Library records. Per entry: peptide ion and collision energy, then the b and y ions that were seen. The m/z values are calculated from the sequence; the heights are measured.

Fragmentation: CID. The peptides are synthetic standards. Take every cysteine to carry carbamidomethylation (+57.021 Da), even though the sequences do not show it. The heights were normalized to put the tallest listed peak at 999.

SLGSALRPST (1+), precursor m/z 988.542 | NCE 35
[304.150:16] y3
[345.177:6] b4
[416.214:45] b5
[460.251:38] y4
[529.298:49] b6
[573.336:33] y5
[644.373:48] y6
[685.399:999] b7
[731.405:35] y7
[782.452:17] b8
[788.426:82] y8
[869.484:264] b9
[901.510:29] y9

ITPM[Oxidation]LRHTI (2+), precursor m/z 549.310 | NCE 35
[215.139:33] b2
[233.150:12] y2
[312.192:1] b3
[320.200:1] y5^2
[370.208:7] y3
[393.718:1] y6^2
[433.239:176] b7^2
[442.245:999] y7^2
[459.227:3] b4
[483.763:102] b8^2
[492.768:132] y8^2
[526.310:22] y4
[572.311:4] b5
[639.394:13] y5
[728.412:15] b6
[786.429:5] y6
[865.471:25] b7
[883.482:135] y7
[966.519:2] b8
[984.530:3] y8

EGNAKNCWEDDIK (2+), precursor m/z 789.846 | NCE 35
[260.197:647] y2
[301.114:68] b3
[372.151:91] b4
[375.224:282] y3
[403.190:11] y6^2
[483.205:49] y7^2
[490.251:259] y4
[500.246:80] b5
[540.227:12] y8^2
[545.225:24] b9^2
[604.274:45] y9^2
[614.289:81] b6
[619.293:214] y5
[639.793:131] y10^2
[660.251:171] b11^2
[696.814:324] y11^2
[716.794:162] b12^2
[725.325:741] y12^2
[774.320:118] b7
[805.373:206] y6
[960.399:81] b8
[965.403:350] y7
[1079.446:999] y8
[1089.442:116] b9
[1204.469:396] b10
[1207.541:290] y9
[1278.578:61] y10
[1319.496:911] b11
[1432.580:223] b12
[1449.643:5] y12

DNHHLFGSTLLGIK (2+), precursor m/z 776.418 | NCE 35
[260.197:12] y2
[317.218:98] y3
[367.136:157] b3
[411.188:4] b7^2
[430.302:69] y4
[468.282:8] y9^2
[504.195:208] b4
[505.228:52] b9^2
[543.386:48] y5
[561.770:51] b10^2
[593.353:255] y11^2
[617.279:436] b5
[618.312:100] b11^2
[644.434:111] y6
[646.823:324] b12^2
[661.883:703] y12^2
[703.365:238] b13^2
[718.904:608] y13^2
[731.466:133] y7
[764.347:248] b6
[788.488:363] y8
[821.369:46] b7
[908.401:26] b8
[935.556:999] y9
[1009.449:15] b9
[1048.640:770] y10
[1122.533:44] b10
[1185.699:601] y11
[1235.617:135] b11
[1292.638:58] b12
[1322.758:10] y12
[1405.722:58] b13

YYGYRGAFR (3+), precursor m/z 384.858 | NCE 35
[175.119:1] y1
[197.116:1] y3^2
[303.677:3] y5^2
[322.187:2] y2
[327.134:91] b2
[352.164:3] b5^2
[393.224:1] y3
[413.720:999] y7^2
[416.193:1] b7^2
[450.246:5] y4
[489.727:1] b8^2
[495.251:274] y8^2
[547.219:1] b4
[606.347:1] y5
[703.320:1] b5
[760.341:1] b6

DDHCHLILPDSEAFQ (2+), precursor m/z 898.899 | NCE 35
[294.145:44] y2
[365.182:20] y3
[368.120:8] b3
[446.193:8] b7^2
[494.225:12] y4
[502.735:7] b8^2
[528.151:15] b4
[551.261:7] b9^2
[581.257:36] y5
[608.774:12] b10^2
[635.327:5] y11^2
[652.290:22] b11^2
[665.210:55] b5
[696.284:29] y6
[715.343:14] y12^2
[716.812:71] b12^2
[752.330:368] b13^2
[778.294:209] b6
[783.872:89] y13^2
[793.336:999] y7
[825.865:644] b14^2
[841.386:72] y14^2
[891.378:149] b7
[906.420:158] y8

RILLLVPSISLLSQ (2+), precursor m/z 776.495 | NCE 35
[234.108:34] y2
[347.193:4] y3
[383.277:15] b3
[403.287:3] b7^2
[496.361:20] b4
[503.345:33] b9^2
[546.861:72] b10^2
[547.309:72] y5
[603.403:51] b11^2
[609.445:175] b5
[659.945:217] b12^2
[660.393:217] y6
[703.461:218] b13^2
[708.513:999] b6
[747.425:5] y7
[805.566:4] b7
[844.477:920] y8
[892.598:35] b8
[943.546:115] y9
[1005.682:145] b9
[1056.630:18] y10
[1092.714:65] b10
[1169.714:10] y11
[1205.798:91] b11
[1318.882:150] b12
[1405.914:86] b13

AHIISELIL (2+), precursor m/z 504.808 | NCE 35
[209.103:2] b2
[218.139:1] b4^2
[245.186:40] y2
[322.187:2] b3
[326.177:1] b6^2
[358.270:12] y3
[382.719:71] b7^2
[435.271:12] b4
[439.261:999] b8^2
[469.289:6] y8^2
[487.313:40] y4
[522.303:4] b5
[574.345:7] y5
[651.346:14] b6
[687.429:1] y6
[764.430:275] b7
[877.514:153] b8

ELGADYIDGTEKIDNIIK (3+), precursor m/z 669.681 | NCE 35
[243.134:13] b2
[244.166:39] y4^2
[260.197:5] y2
[300.155:6] b3
[358.221:3] y6^2
[371.193:5] b4
[373.281:2] y3
[422.269:19] y7^2
[486.790:10] y8^2
[487.324:14] y4
[537.314:19] y9^2
[565.824:81] y10^2
[602.351:32] y5
[623.338:204] y11^2
[649.283:38] b6
[679.880:448] y12^2
[703.346:12] b13^2
[715.435:26] y6
[760.859:12] b14^2
[761.412:565] y13^2
[762.367:33] b7
[817.881:10] b15^2
[818.925:999] y14^2
[843.530:8] y7
[854.444:43] y15^2
[874.423:15] b16^2
[877.394:7] b8
[882.954:400] y16^2
[930.965:13] b17^2
[934.415:4] b9
[939.496:7] y17^2
[972.572:2] y8
[1035.463:3] b10
[1073.620:1] y9
[1130.642:4] y10
[1164.505:3] b11
[1245.668:1] y11
[1292.600:1] b12

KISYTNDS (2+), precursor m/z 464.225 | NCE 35
[221.077:237] y2
[242.186:399] b2
[297.168:34] b5^2
[329.218:391] b3
[335.120:271] y3
[354.190:732] b6^2
[411.703:761] b7^2
[436.167:999] y4
[492.282:663] b4
[593.329:377] b5
[599.231:303] y5
[686.263:432] y6
[707.372:425] b6
[799.347:41] y7
[822.399:894] b7

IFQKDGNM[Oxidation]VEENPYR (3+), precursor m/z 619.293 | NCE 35
[175.119:5] y1
[218.121:12] y3^2
[259.160:15] b4^2
[261.160:192] b2
[275.143:17] y4^2
[338.182:10] y2
[339.664:8] y5^2
[345.184:3] b6^2
[389.218:103] b3
[402.206:1] b7^2
[404.185:45] y6^2
[435.235:274] y3
[453.719:49] y7^2
[475.724:220] b8^2
[525.258:261] b9^2
[527.237:41] y8^2
[549.278:195] y4
[584.259:32] y9^2
[589.779:218] b10^2
[632.340:25] b5
[654.300:96] b11^2
[670.283:33] y11^2
[678.321:269] y5
[689.362:28] b6
[711.322:140] b12^2
[734.330:185] y12^2
[759.848:13] b13^2
[798.360:999] y13^2
[803.405:30] b7
[807.363:526] y6
[841.380:4] b14^2
[871.894:259] y14^2
[906.432:154] y7
[950.440:59] b8
[1049.508:35] b9
[1053.467:6] y8
[1167.510:3] y9
[1178.551:13] b10
[1307.594:3] b11
[1339.558:3] y11

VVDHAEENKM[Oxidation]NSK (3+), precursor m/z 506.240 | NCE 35
[199.144:28] b2
[314.171:27] b3
[369.184:58] y6^2
[433.705:154] y7^2
[447.701:51] b8^2
[495.223:122] y4
[498.227:999] y8^2
[511.749:47] b9^2
[522.267:7] b5
[533.745:37] y9^2
[602.275:226] y10^2
[623.318:59] y5
[642.288:79] b11^2
[651.310:109] b6
[659.788:624] y11^2
[709.322:190] y12^2
[780.352:32] b7
[1022.490:8] b9
[1066.483:30] y9

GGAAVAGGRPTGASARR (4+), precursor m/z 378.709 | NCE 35
[115.050:12] b2
[163.768:1] y4^3
[166.114:1] y2^2
[175.119:4] y1
[186.087:76] b3
[201.632:1] y3^2
[206.454:1] y6^3
[240.137:1] y7^3
[245.148:1] y4^2
[257.124:112] b4
[272.488:3] y8^3
[324.521:7] y9^3
[331.220:2] y2
[343.528:40] y10^3
[349.191:51] b9^2
[356.193:134] b5
[359.701:7] y7^2
[362.536:445] y11^3
[386.215:784] y12^3
[402.257:1] y3
[408.228:97] y8^2
[419.237:999] y13^3
[427.230:65] b6
[442.916:799] y14^3
[446.573:6] b16^3
[448.241:4] b11^2
[466.596:432] y15^3
[476.752:2] b12^2
[484.251:13] b7
[486.278:11] y9^2
[489.289:3] y4
[512.270:2] b13^2
[541.273:1] b8
[543.300:5] y11^2
[578.818:5] y12^2
[591.305:2] b15^2
[628.353:1] y13^2
[669.355:1] b16^2
[697.374:1] b9